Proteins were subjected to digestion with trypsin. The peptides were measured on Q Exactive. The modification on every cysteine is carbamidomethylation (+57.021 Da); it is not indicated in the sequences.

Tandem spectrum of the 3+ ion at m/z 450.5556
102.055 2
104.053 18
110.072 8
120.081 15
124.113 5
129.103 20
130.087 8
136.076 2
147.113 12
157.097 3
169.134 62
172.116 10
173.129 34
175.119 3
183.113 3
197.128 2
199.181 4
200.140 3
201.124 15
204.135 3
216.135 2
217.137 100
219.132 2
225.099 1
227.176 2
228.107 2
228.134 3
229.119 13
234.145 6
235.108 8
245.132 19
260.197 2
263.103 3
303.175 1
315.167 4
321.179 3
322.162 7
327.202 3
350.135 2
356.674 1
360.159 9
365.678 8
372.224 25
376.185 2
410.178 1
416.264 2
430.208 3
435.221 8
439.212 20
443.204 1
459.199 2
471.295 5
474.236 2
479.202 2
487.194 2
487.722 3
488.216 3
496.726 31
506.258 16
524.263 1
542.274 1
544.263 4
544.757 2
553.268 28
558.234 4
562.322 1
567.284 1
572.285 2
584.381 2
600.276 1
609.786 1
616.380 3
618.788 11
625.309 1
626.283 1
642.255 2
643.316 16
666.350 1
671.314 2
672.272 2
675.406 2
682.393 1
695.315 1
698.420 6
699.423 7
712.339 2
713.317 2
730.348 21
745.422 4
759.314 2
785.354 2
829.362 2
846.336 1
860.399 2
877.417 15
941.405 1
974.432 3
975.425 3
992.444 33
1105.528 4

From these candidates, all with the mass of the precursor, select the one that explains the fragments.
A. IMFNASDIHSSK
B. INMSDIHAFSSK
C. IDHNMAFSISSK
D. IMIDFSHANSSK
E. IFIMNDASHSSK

D fits best. Matched b and y ions by option: 8 for A, 5 for B, 6 for C, 17 for D and 4 for E.

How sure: almost certain, 99%
Fragment ions: a2 = 217.137, y9 = 992.444, y9++ = 496.726, y10++ = 553.268, y7 = 730.348, y8++ = 439.212, y1-H2O = 129.103, b2 = 245.132, imm(M) = 104.053, y6 = 643.316, y5 = 506.258, y8 = 877.417, imm(F) = 120.081, int(ID) = 229.119, y1 = 147.113, y11++ = 618.788, int(MID) = 360.159, int(FS) = 235.108, y7++ = 365.678, y1-NH3 = 130.087, imm(H) = 110.072, y4 = 435.221, y6++ = 322.162, y2 = 234.145, y10 = 1105.528, y10-H2O++ = 544.263, y9-H2O++ = 487.722, y9-NH3 = 975.425, y3 = 321.179, y8-H2O++ = 430.208, y9-H2O = 974.432, y9-NH3++ = 488.216, int(DF) = 263.103, int(DFSH) = 487.194, y10-NH3++ = 544.757, y7-NH3 = 713.317, int(IDF) = 376.185, y7-H2O = 712.339, int(DFS) = 350.135, y2-H2O = 216.135, int(SH) = 225.099, int(SHAN) = 410.178, y7-H2O++ = 356.674, int(FSHA) = 443.204, y11-H2O++ = 609.786, y6-H2O = 625.309
Probably mixed in: SLNLVPAGK (2+, m/z 449.77): b2 = 201.124, y2 = 204.135, b3 = 315.167, y4 = 372.224, y5 = 471.295, y6 = 584.381, y7 = 698.420